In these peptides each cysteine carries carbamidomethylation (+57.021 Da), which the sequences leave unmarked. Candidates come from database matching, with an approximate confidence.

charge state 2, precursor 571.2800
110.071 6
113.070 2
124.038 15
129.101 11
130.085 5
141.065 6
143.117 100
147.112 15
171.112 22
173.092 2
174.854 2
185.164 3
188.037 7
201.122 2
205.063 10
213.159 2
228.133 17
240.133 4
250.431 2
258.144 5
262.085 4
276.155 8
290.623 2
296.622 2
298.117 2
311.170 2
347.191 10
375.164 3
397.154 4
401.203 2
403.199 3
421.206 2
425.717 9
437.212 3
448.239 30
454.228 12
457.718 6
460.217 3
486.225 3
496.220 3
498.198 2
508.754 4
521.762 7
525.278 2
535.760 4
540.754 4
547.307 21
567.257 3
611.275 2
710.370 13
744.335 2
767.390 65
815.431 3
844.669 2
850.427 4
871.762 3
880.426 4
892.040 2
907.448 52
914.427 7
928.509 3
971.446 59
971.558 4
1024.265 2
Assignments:
* 129.101 = y1-H2O
* 130.085 = y1-NH3
* 143.117 = a2
* 147.112 = y1
* 171.112 = b2
* 173.092 = int. TA
* 201.122 = int. VT
* 205.063 = int. GM(+15.99)
* 228.133 = b3
* 258.144 = y2-H2O
* 262.085 = int. GM(+15.99)G
* 276.155 = y2
* 311.170 = b4-CH4SO
* 347.191 = y3
* 375.164 = b4
* 401.203 = int. VTAE
* 421.206 = int. GYVT
* 425.717 = y8-CH4SO²⁺
* 448.239 = y4
* 454.228 = y9-CH4SO²⁺
* 457.718 = y8²⁺
* 486.225 = y9²⁺
* 535.760 = y10²⁺
* 547.307 = y5
* 710.370 = y6
* 767.390 = y7
* 850.427 = y8-CH4SO
* 907.448 = y9-CH4SO
* 914.427 = y8
* 971.446 = y9
Interpretation: AVGM(+15.99)GYVTAEK (confident, 99%)
Theoretical neutral mass: 1140.5485 Da
Mass error: -2.7 ppm
Matched intensity: 81%
Bonds covered: 10 of 10
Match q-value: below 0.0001
Source protein: Aminomethyltransferase (gcvT, A5FBH2)
Position in protein: 331-341

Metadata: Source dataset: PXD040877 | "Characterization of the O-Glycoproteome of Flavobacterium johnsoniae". The sample was sourced from Flavobacterium johnsoniae UW101. Recorded for this sample: strain: UW101; extract: SDS-PAGE gel bands, trypsin digest. The digestion used trypsin. Measurements were performed with Orbitrap Fusion Lumos as the instrument.